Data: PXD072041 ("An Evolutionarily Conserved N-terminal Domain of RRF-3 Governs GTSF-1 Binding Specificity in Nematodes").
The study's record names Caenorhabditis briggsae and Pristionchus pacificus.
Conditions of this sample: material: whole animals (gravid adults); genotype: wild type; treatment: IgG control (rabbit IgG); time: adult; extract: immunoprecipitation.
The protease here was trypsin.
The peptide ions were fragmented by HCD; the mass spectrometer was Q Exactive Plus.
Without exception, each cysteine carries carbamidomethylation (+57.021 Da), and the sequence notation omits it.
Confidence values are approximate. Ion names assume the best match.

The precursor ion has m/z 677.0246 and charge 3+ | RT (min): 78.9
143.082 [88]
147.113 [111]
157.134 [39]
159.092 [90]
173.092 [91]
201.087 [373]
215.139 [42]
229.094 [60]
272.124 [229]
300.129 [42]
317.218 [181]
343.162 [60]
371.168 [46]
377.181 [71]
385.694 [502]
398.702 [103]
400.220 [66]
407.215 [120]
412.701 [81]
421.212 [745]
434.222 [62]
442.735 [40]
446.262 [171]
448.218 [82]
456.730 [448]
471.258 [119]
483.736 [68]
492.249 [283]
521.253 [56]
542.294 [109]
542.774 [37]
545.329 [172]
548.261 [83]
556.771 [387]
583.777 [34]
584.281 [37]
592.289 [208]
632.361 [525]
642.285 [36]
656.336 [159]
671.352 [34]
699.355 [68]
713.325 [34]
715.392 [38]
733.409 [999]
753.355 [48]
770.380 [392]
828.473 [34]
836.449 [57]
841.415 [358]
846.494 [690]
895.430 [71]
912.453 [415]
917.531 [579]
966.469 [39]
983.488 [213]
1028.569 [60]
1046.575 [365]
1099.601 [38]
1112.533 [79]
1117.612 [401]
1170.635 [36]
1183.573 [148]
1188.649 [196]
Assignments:
147.113 → y1 +K
317.218 → y3 +GL
446.262 → y4 +E
545.329 → y5 +V
632.361 → y6 +S
733.409 → y7 +T
846.494 → y8 +L
917.531 → y9 +A
1046.575 → y10 +E
1117.612 → y11 +A
1188.649 → y12 +A
400.220 → b4
471.258 → b5 +A
542.294 → b6 +A
656.336 → b7 +N
770.380 → b8 +N
385.694 → b8²⁺
841.415 → b9 +A
421.212 → b9²⁺
912.453 → b10 +A
456.730 → b10²⁺
983.488 → b11 +A
492.249 → b11²⁺
1112.533 → b12 +E
556.771 → b12²⁺
1183.573 → b13 +A
592.289 → b13²⁺
699.355 → b15²⁺ +LT
715.392 → y7-H2O
1028.569 → y10-H2O
1099.601 → y11-H2O
1170.635 → y12-H2O
753.355 → b8-NH3
377.181 → b8-NH3²⁺
412.701 → b9-NH3²⁺
895.430 → b10-NH3
448.218 → b10-NH3²⁺
966.469 → b11-NH3
483.736 → b11-NH3²⁺
548.261 → b12-NH3²⁺
583.777 → b13-NH3²⁺
671.352 → precursor-NH3³⁺
143.082 → int. AA
173.092 → int. AE-CO
201.087 → int. AE
215.139 → int. LT
229.094 → int. NN
272.124 → int. AAE
300.129 → int. ANN
343.162 → int. AAEA
371.168 → int. AANN
584.281 → b13-NH3²⁺ iso1
Proposed peptides:
- KAAEAANNAAAEALTSVEGLK [99%]
Modifications: none; Intensity explained: 94%; Bonds covered: 16 of 20; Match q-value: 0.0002; Observed mass: 2028.052 Da